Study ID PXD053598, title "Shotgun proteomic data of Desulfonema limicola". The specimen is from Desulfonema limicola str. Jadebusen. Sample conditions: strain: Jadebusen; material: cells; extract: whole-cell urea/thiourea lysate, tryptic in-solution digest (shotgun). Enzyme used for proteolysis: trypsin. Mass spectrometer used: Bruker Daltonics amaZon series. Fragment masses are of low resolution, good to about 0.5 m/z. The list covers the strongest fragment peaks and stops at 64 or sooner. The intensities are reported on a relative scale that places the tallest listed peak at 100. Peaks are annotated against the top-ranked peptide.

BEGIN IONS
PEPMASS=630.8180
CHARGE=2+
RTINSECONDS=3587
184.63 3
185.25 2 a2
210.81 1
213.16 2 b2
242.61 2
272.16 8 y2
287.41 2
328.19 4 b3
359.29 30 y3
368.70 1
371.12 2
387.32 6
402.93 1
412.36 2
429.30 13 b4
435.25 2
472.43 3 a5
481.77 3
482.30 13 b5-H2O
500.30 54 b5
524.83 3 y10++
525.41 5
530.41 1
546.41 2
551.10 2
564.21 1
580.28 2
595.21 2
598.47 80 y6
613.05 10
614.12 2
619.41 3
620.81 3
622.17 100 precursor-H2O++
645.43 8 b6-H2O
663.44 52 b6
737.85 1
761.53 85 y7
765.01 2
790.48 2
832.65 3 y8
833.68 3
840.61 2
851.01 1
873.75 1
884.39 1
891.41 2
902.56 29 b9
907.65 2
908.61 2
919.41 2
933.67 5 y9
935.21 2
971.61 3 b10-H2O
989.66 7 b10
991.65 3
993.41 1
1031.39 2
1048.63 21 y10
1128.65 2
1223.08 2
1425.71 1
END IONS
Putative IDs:
1. VIDTAYPAASPR [0.99]
Molecular formula: C56H89N15O18 | Error: -23.4 ppm | Explained intensity: 85% | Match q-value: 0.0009 | Protein's organism: Desulfonema limicola